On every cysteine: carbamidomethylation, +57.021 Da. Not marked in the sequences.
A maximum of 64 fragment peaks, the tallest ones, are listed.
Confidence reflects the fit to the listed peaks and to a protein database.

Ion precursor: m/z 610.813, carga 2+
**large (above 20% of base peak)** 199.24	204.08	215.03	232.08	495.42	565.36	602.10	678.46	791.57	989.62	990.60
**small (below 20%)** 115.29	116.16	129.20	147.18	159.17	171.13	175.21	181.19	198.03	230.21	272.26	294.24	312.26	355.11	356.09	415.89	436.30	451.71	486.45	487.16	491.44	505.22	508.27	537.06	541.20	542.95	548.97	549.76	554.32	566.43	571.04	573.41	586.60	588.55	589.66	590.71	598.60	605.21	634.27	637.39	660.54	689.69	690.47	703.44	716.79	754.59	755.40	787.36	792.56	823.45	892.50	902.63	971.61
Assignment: ACPTIIETSTK, firm
Formula: C51H89N13O19S; Explained intensity: 57%; Observed mass: 1219.611 Da; Order not shown by the fragments: A1-C2, T8-T10
Peak identities:
m/z 147.18: y1
m/z 436.30: y4
m/z 565.36: y5
m/z 678.46: y6
m/z 791.57: y7
m/z 892.50: y8
m/z 989.62: y9
m/z 495.42: y9++
m/z 232.08: b2
m/z 129.20: y1-H2O
m/z 230.21: y2-H2O
m/z 971.61: y9-H2O
m/z 486.45: y9-H2O++
m/z 204.08: a2
m/z 602.10: parent-H2O++
m/z 566.43: y5 isotope
m/z 792.56: y7 isotope
m/z 990.60: y9 isotope

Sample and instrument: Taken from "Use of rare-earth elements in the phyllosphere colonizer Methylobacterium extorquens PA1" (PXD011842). The sample comes from Methylorubrum extorquens PA1. Conditions of this sample: strain: PA1; material: bacterial cells; setting: in planta (Arabidopsis thaliana phyllosphere). Proteins were digested with trypsin. MS/MS on Orbitrap Fusion, fragmentation by HCD. Fragment m/z values are accurate only to about 0.5.